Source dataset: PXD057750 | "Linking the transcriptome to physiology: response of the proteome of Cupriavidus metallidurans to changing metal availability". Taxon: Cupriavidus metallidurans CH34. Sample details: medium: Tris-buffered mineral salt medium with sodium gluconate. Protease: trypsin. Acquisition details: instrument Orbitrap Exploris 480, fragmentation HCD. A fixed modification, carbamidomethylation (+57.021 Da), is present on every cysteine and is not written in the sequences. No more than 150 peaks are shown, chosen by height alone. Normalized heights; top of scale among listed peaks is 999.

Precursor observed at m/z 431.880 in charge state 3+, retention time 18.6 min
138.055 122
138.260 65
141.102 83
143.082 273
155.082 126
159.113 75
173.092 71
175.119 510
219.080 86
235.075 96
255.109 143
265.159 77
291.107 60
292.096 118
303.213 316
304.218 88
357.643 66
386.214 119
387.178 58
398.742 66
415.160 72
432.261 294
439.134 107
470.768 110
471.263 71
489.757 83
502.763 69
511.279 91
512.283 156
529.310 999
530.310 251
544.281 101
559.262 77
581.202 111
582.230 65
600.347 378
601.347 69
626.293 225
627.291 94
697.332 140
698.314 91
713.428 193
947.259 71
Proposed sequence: AAM(ox)SGM(ox)LAPEKR
Confidence in the match: confident
Molecular formula: C52H92N16O18S2
Backbone bonds with an ion: 7 of 11
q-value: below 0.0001
From protein: Translation initiation factor IF-2 (infB, Q1LLR6)
Location: 870-881
Organism: Cupriavidus metallidurans
Neutral mass: 1292.618 Da
Peaks accounted for: 143.082 b2+; 175.119 y1+; 219.080 int(AM(ox)); 235.075 int(M(ox)S); 265.159 y4++; 292.096 int(M(ox)SG); 303.213 y2+; 304.218 y2+ isotope; 439.134 int(M(ox)SGM(ox)); 502.763 y9++; 512.283 y4-NH3+; 529.310 y4+; 530.310 y4+ isotope; 581.202 b6+; 600.347 y5+; 601.347 y5+ isotope; 713.428 y6+